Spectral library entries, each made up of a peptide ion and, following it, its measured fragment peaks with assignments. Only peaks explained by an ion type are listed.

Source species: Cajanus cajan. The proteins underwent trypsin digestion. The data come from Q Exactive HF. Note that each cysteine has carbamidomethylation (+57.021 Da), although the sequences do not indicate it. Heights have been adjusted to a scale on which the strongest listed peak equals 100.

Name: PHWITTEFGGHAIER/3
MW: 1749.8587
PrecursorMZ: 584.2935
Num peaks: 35
159.091 16 W immonium
175.119 37 y1
185.092 11 int TT-H2O
187.144 4 int IT-CO
195.088 7 int GH
197.128 8 int IT-H2O
203.102 4 int TT
207.124 14 a2
215.139 18 int IT
231.097 3 int TE
235.119 100 b2
243.134 3 int IE
272.176 33 int WI-CO
300.170 9 int WI
304.161 8 y2
313.174 13 y5²⁺
324.145 10 int HW
370.194 3 y7²⁺
417.247 15 y3
421.198 10 b3
443.730 8 y8²⁺
488.283 37 y4
499.245 11 y9-H2O²⁺
534.282 4 b4
558.775 4 y10²⁺
609.301 3 y11²⁺
625.340 10 y5
682.361 13 y6
739.384 50 y7
886.452 38 y8
997.486 3 y9-H2O
1015.496 16 y9
1116.544 17 y10
1217.589 39 y11
1330.676 5 y12
Assignment confidence: near certain, 99%

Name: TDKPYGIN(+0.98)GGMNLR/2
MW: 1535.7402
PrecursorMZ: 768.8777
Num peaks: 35
136.076 3 Y immonium
158.092 2 y1-NH3
175.119 9 y1
189.087 2 a2
217.082 2 b2
226.155 2 int KP
233.129 18 int PY-CO
244.129 10 int DK
261.123 10 int PY
288.204 3 y2
318.145 18 int PYG
327.166 9 b3-H2O
345.177 4 b3
385.220 4 y3-NH3
389.219 2 int KPY
431.230 6 int PYGI
442.230 3 b4
546.257 5 int PYGIN(+0.98)
590.308 3 y5
596.794 10 y11²⁺
605.295 2 b5
630.304 3 y6-NH3
647.330 100 y6
660.841 8 y12²⁺
745.332 10 y7-NH3
760.371 3 p-NH3²⁺
762.357 69 y7
775.400 3 b7
875.440 12 y8
890.426 1 b8
915.440 3 y9-NH3
932.462 41 y9
1095.526 25 y10
1175.558 7 y11-NH3
1192.579 87 y11
Assignment confidence: near certain, 99%

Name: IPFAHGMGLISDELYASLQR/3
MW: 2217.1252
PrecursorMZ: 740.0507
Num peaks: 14
136.076 45 Y immonium
175.119 14 y1
445.191 7 int ISDE
503.294 48 y4
574.331 49 y5
737.395 100 y6
811.391 32 b8
850.478 37 y7
924.472 43 b9
979.516 22 y8
1037.558 11 b10
1094.541 11 y9
1181.578 36 y10
1368.669 12 b13
Assignment confidence: near certain, 99%

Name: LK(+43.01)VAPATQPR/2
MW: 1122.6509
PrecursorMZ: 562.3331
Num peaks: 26
141.102 2 int AP-CO
158.093 2 y1-NH3
169.097 3 int AP
175.119 6 y1
226.119 1 int QP
252.135 3 int PAT-H2O
255.145 7 y2-NH3
268.166 25 b2-NH3
270.145 3 int PAT
271.176 3 int K(+43.01)V
272.172 4 y2
285.192 30 b2
326.183 2 y6-H2O²⁺
335.188 10 y6²⁺
367.234 9 b3-NH3
384.260 9 b3
398.203 4 int PATQ
501.278 3 y4
572.315 5 y5
652.342 6 y6-NH3
669.368 82 y6
722.397 3 y7-H2O
723.380 3 y7-NH3
740.406 68 y7
839.474 100 y8
993.545 4 y9-NH3
Assignment confidence: very likely, 85%
Close rivals: (+43.01)-LKVAPATQPR, long shot, 5%